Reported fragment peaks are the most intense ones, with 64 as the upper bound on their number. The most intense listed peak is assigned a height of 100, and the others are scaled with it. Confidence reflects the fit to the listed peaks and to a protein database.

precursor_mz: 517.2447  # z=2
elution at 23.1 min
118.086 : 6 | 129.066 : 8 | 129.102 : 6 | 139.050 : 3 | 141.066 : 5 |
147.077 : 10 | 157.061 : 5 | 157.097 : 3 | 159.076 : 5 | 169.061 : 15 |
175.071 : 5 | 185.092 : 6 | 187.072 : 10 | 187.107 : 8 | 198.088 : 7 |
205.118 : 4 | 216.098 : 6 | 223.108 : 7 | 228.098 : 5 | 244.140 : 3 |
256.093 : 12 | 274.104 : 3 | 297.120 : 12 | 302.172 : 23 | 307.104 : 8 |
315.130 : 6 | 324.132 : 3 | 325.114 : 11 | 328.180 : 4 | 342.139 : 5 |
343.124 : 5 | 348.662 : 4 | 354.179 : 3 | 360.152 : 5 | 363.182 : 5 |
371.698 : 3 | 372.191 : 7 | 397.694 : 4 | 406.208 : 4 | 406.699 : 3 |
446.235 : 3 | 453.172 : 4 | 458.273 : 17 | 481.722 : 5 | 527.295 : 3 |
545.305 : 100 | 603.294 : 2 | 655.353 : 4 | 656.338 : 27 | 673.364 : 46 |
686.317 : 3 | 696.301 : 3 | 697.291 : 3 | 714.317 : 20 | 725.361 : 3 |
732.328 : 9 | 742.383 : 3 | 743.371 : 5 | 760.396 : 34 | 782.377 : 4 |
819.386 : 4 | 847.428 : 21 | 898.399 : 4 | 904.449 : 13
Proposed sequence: EGSSQSRPSV 0.90
Modifications: none
Intensity explained: 77%
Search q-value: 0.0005
Protein match: Villin-1 (vil1, F1QVU3)
Protein's organism: Danio rerio
Observed mass: 1032.475 Da
Termini: one end was not made by the enzyme
Stretches of unproven order: none
Interpreted peaks: 118.086 y1, 205.118 y2, 302.172 y3, 458.273 y4, 545.305 y5, 673.364 y6, 760.396 y7, 847.428 y8, 904.449 y9, 187.072 b2, 274.104 b3, 732.328 b7, 187.107 y2-18, 527.295 y5-18, 655.353 y6-18, 656.338 y6-17, 328.180 y6-18^2+, 742.383 y7-18, 743.371 y7-17, 371.698 y7-18^2+, 372.191 y7-17^2+, 169.061 b2-18, 256.093 b3-18, 343.124 b4-18, 714.317 b7-18, 898.399 b9-18, 159.076 a2, 147.077 internal SS-28, 157.061 internal SS-18, 157.097 internal PS-28, 175.071 internal SS, 185.092 internal PS, 198.088 internal SQ-18, 216.098 internal SQ, 244.140 internal SR, 360.152 internal GSSQ

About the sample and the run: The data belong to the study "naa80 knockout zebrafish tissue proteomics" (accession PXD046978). The sample comes from Danio rerio. Sample details: material: gut; genotype: wild type. Digestion of the proteins employed trypsin. Peptides were fragmented with HCD and the spectra were recorded on Orbitrap Exploris 480.